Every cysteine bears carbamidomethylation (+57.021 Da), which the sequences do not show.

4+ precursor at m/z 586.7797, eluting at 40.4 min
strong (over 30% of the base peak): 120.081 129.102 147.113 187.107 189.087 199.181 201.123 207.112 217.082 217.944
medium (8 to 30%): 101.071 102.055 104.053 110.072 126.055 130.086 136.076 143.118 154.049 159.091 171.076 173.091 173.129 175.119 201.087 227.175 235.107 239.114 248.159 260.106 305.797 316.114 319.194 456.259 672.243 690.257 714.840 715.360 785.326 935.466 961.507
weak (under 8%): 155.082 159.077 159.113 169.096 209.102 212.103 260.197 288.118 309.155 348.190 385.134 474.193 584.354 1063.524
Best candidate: SEAEDASLLSFMQGYMKHATK
Estimated probability: 99%
Formula: C101H158N26O34S2 | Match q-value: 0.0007 | Species: Homo sapiens | Observed mass: 2343.090 Da | Peptide ends: one end was not made by the enzyme | Order taken from the database: S1-E2, E4-S7, S10-M12, G14-M16
Labelled peaks: 147.113 [y1]; 248.159 [y2]; 319.194 [y3]; 456.259 [y4]; 584.354 [y5]; 935.466 [y8]; 1063.524 [y9]; 714.840 [y12^2]; 217.082 [b2]; 288.118 [b3]; 690.257 [b7]; 129.102 [y1-H2O]; 130.086 [y1-NH3]; 672.243 [b7-H2O]; 785.326 [b8-H2O]; 189.087 [a2]; 155.082 [AT-H2O internal]; 159.077 [AS internal]; 173.091 [AT internal]; 173.129 [SL-CO internal]; 199.181 [LL-CO internal]; 201.087 [EA internal]; 201.123 [SL internal]; 207.112 [SF-CO internal]; 209.102 [HA internal]; 227.175 [LL internal]; 235.107 [SF internal]; 260.106 [MQ internal]; 316.114 [AED internal]; 348.190 [LSF internal]; 101.071 [imm Q]; 102.055 [imm E]; 104.053 [imm M]; 110.072 [imm H]; 120.081 [imm F]; 136.076 [imm Y]

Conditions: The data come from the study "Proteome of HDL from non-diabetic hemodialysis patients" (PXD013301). Species of origin: Homo sapiens. Enzyme: trypsin. Analysis was carried out on Q Exactive.